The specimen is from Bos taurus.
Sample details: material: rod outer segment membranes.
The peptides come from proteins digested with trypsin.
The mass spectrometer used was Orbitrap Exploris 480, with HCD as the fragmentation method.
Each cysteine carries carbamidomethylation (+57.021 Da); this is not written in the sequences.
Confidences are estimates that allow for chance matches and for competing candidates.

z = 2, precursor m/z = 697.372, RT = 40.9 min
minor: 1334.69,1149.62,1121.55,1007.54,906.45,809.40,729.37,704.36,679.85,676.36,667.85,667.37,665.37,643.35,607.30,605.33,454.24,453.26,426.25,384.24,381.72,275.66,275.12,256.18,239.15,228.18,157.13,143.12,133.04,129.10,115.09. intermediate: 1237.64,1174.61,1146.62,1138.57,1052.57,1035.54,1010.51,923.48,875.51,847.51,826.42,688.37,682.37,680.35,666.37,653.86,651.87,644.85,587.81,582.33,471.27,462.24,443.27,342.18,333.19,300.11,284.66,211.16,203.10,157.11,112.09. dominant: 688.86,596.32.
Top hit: RVQSPPPLCRPS, probability 0.99
Calculated monoisotopic mass: 1392.7296 Da; Backbone bonds with an ion: 11 of 11; From protein: Retinal guanylyl cyclase 1 (GUCY2D, P55203); Protein's organism: Bos taurus; Stretches of unproven order: none
Ion assignments:
imm R-17: 112.09
imm C(cam): 133.04
y2: 203.10
a2: 228.18
b2-17: 239.15
b2: 256.18
b6^2: 333.19
y3-17: 342.18
b7^2: 381.72
b3: 384.24
a4: 443.27
b4-18: 453.26
b4-17: 454.24
y8^2: 462.24
b4: 471.27
b10-17^2: 587.81
b10^2: 596.32
b11^2: 644.85
b6: 665.37
parent-18^2: 688.37
parent-17^2: 688.86
y6: 729.37
y7-17: 809.40
y7: 826.42
a8: 847.51
b8: 875.51
y8-17: 906.45
y8: 923.48
a9: 1007.54
y9: 1010.51
b9: 1035.54
y10-17: 1121.55
y10: 1138.57
b10-17: 1174.61
y11: 1237.64